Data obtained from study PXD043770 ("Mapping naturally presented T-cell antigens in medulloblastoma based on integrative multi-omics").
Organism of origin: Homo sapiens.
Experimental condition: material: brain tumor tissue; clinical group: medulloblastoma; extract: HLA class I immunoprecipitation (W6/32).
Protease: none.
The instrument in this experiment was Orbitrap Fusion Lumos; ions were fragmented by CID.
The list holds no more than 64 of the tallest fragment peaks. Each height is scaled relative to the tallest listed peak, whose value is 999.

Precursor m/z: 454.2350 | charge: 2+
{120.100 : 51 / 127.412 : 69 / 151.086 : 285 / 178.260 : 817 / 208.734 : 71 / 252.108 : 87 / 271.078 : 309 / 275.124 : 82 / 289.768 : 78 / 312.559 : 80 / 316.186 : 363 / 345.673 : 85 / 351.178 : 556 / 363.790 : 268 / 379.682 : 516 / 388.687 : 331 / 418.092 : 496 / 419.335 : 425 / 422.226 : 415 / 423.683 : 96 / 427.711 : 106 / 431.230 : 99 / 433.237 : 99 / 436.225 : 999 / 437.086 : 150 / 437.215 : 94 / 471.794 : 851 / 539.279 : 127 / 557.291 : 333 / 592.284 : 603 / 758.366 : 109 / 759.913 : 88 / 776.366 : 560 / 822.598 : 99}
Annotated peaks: b6 (592.28) | b8 (776.37) | b3 (351.18) | b8-H2O 2+ (379.68) | y3 (316.19) | y6 (557.29) | b8 2+ (388.69) | y6-H2O (539.28) | b2 (252.11)
What it could be:
* NHVPSGPSI (secure)
Mass error: -0.5 ppm | Intensity explained: 35% | Cleavages seen: 4 of 8 | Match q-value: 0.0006 | Taxon: Homo sapiens